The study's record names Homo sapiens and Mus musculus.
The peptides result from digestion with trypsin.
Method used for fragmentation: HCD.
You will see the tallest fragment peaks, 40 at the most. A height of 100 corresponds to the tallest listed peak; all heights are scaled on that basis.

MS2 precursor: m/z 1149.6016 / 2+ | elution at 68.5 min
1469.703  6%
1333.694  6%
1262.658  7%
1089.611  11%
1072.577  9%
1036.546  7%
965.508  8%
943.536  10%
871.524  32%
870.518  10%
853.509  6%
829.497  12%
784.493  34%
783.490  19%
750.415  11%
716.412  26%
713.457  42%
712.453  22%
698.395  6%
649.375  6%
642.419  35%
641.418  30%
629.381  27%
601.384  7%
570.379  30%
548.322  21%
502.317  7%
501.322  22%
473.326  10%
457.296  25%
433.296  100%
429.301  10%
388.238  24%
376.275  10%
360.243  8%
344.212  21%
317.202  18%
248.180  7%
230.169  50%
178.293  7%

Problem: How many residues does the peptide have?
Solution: Length: 17 residues.

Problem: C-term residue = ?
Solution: Lysine, written K.

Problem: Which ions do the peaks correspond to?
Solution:
y1 +K(tmt)	376.275
y2 +G	433.296
y3 +D	548.322
y4 +T	649.375
y5 +T	750.415
y7 +SQ	965.508
y8 +A	1036.546
y11 +NEW(kyn)	1469.703
b1 +(tmt)-S	317.202
b2 +A	388.238
b3 +L	501.322
b4 +Q	629.381
b5 +S	716.412
b6 +I	829.497
b7 +N	943.536
b8 +E	1072.577
b9 +W(kyn)	1262.658
b10 +A	1333.694
b5-H2O	698.395
a2	360.243
a3	473.326
a4	601.384
cleaved tag	230.169

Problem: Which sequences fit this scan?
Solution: (tmt)-SALQSINEW(kyn)ASQTTDGK(tmt)
Estimated confidence: fairly high, 90%

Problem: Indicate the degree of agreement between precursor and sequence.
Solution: Theoretical m/z = 1149.6025, thus error = -0.8 ppm.